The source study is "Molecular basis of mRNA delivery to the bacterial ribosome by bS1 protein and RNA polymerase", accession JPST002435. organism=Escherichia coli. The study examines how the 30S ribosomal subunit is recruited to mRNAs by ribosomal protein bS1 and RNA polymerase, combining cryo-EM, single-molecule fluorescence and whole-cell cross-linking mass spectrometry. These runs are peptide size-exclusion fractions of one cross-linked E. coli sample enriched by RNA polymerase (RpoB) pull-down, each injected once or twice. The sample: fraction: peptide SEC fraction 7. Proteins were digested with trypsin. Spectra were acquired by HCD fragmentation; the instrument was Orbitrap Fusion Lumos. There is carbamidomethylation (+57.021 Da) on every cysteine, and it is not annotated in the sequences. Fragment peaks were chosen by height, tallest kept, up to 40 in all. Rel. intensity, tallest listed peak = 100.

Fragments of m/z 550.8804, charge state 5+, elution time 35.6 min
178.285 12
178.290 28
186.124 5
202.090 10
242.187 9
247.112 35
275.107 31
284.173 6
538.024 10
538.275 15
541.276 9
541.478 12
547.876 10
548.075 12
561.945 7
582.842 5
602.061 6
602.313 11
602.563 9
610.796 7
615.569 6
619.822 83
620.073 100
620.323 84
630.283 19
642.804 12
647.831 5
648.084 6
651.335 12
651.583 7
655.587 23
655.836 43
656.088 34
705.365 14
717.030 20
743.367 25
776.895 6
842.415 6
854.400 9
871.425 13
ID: ME[Methyl]AAGKPTDKPNLVCGPVQICWHK (about even, 40%); something else (about even, 60%)
Measured neutral mass: 2749.366 Da
Fragment annotation: 284.173 y(2) | 630.283 y(4) | 743.367 y(5) | 871.425 y(6) | 642.804 y(10)²⁺ | 717.030 y(18)³⁺ | 275.107 b(2) | 842.415 b(16)²⁺ | 561.945 b(16)³⁺ | 854.400 y(6)-NH3 | 247.112 a(2)